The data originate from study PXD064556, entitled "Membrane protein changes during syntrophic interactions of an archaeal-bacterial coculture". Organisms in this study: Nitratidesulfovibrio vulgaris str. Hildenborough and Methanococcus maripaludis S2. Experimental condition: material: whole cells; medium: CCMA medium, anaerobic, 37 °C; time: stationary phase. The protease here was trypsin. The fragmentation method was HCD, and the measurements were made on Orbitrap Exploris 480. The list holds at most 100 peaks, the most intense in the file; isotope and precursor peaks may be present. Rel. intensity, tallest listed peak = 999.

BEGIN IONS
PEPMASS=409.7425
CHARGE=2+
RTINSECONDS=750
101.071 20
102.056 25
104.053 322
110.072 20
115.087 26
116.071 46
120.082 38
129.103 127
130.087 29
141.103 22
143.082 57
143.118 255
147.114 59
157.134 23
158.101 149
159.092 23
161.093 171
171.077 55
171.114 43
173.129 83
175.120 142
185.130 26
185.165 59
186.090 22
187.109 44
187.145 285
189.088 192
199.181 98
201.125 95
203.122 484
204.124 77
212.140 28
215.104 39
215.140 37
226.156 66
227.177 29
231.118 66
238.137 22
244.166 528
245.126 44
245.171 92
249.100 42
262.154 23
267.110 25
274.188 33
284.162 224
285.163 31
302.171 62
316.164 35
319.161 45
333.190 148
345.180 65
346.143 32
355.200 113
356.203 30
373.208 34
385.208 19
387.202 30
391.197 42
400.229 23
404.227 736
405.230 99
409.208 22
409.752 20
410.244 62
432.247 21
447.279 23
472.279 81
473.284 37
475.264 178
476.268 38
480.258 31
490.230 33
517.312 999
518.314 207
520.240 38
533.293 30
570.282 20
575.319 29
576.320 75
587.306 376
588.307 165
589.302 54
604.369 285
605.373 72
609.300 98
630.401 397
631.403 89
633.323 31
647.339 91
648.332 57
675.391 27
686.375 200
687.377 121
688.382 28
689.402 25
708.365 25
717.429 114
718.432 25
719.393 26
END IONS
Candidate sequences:
  TSIIAASR (99%)
PTMs: none; Molecular formula: C34H63N11O12; Mass error: +5.7 ppm; Intensity explained: 37%; Backbone bonds with an ion: 7 of 7; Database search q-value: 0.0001; Measured neutral mass: 817.470 Da
Explained peaks:
- a(2), 161.09
- b(2)-H2O, 171.08
- y(1), 175.12
- b(2), 189.09
- y(2)-NH3, 245.13
- y(2), 262.15
- b(3)-H2O, 284.16
- b(3)-H2O+i, 285.16
- b(3), 302.17
- y(3)-NH3, 316.16
- y(3), 333.19
- y(4)-NH3, 387.20
- y(4), 404.23
- y(4)+i, 405.23
- y(5), 517.31
- y(5)+i, 518.31
- y(6), 630.40
- y(6)+i, 631.40
- y(7), 717.43
- y(7)+i, 718.43
Another precursor seems to contribute: MVDVEPK [z=2] - y(1) 147.11, b(2) 231.12, y(2) 244.17, b(3) 346.14, y(3) 373.21, y(4) 472.28, y(5) 587.31, y(6) 686.38